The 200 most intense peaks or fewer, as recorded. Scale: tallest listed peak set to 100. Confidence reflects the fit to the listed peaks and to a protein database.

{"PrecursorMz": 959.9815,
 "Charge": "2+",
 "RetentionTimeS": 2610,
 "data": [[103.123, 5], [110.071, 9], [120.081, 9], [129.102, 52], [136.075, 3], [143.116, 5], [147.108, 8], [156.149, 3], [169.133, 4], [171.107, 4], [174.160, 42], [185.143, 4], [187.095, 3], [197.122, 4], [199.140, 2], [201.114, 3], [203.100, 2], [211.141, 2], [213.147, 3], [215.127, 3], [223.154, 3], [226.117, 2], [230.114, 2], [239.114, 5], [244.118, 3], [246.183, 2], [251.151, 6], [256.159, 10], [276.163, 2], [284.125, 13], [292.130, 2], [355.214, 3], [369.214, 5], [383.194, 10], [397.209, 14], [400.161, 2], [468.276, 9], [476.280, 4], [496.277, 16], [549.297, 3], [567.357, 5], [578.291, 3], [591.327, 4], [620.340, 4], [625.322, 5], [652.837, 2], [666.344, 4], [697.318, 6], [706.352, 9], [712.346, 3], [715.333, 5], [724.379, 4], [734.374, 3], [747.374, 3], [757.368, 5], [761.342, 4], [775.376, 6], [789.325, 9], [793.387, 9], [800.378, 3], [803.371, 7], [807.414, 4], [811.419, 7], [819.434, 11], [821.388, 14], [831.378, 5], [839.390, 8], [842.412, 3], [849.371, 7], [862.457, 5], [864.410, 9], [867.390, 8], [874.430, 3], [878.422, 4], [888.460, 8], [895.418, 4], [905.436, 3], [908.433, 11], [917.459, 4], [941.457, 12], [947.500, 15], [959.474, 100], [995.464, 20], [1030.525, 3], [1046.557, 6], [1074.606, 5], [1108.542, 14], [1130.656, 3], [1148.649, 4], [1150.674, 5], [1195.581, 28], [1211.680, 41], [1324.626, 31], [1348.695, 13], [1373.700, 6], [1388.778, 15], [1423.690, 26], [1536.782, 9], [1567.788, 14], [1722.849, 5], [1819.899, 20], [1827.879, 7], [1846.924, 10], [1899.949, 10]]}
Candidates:
#1 VPGEIVESLSSSEESITR [99%]
Mods: none; Chemical formula: C80H135N21O33; Calculated monoisotopic mass: 1917.9531 Da; Precursor mass error: -2.4 ppm; Explained intensity: 28%; Cleavages seen: 13 of 17; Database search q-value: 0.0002; Specificity: one end was not made by the enzyme; Residues whose order the peaks leave open: G3-E4, S15-I16, T17-R18
Annotation:
mz,ion
169.13,a2
276.16,y2
284.13,int PGE
383.19,b4
397.21,int PGEI
476.28,y4
496.28,b5
625.32,int PGEIVE
712.35,y13 2+
724.38,b7
734.37,y6
811.42,b8
821.39,y7
908.43,y8
995.46,y9
1108.54,y10
1195.58,y11
1324.63,y12
1423.69,y13
1536.78,y14
1722.85,y16
1819.90,y17

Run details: Protease for the digest: trypsin.